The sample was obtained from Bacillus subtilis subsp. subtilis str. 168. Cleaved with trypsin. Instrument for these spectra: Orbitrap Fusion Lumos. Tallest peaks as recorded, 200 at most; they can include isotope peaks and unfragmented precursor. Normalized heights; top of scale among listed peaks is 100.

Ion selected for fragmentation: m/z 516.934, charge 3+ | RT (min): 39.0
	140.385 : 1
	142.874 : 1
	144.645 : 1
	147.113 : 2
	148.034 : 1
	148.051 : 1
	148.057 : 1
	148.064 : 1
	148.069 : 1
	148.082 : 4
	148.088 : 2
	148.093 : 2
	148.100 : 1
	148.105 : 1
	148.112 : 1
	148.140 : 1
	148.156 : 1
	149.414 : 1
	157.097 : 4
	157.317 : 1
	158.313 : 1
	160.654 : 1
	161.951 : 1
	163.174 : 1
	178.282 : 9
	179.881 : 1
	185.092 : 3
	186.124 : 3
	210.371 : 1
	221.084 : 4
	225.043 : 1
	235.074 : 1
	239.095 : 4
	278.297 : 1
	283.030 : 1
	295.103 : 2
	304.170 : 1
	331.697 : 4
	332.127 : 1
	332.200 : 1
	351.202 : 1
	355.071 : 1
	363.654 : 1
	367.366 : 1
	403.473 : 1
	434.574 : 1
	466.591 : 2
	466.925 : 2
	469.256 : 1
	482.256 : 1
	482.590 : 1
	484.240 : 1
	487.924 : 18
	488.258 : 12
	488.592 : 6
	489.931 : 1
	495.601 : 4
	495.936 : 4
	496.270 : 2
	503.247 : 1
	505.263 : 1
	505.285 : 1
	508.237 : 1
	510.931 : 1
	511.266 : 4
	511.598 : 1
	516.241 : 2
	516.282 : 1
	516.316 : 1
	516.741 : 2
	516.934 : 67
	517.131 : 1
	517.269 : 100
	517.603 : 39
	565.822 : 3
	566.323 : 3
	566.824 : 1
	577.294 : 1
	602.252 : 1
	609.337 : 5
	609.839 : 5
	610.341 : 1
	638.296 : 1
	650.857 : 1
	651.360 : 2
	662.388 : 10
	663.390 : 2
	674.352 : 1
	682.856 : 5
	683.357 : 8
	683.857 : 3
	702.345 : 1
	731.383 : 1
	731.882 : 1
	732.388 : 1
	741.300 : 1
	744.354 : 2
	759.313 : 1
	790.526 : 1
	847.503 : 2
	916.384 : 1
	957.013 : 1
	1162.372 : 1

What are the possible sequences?
SPM(ox)SPWGKPTLGFK (secure, 99%)

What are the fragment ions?
147.113 y1 | 351.202 y3 | 662.388 y6 | 331.697 y6^2 | 847.503 y8 | 565.822 y10^2 | 609.337 y11^2 | 682.856 y12^2 | 731.383 y13^2 | 487.924 y13^3 | 185.092 b2 | 332.127 b3 | 759.313 b7 | 650.857 y12-CH4SO^2 | 638.296 b6-CH4SO | 741.300 b7-H2O | 157.097 a2 | 495.601 parent-CH4SO^3 | 510.931 parent-H2O^3 | 516.934 parent^3 | 469.256 internal-PWGK | 516.282 internal-PTLGF | 332.200 y6^2+i | 488.258 y13^3+i | 488.592 y13^3+2i | 495.936 parent-CH4SO^3+i | 496.270 parent-CH4SO^3+2i | 517.269 parent^3+i | 517.603 parent^3+2i | 566.323 y10^2+i | 566.824 y10^2+2i | 609.839 y11^2+i | 610.341 y11^2+2i | 651.360 y12-CH4SO^2+i | 663.390 y6+i | 683.357 y12^2+i | 683.857 y12^2+2i | 731.882 y13^2+i | 732.388 y13^2+2i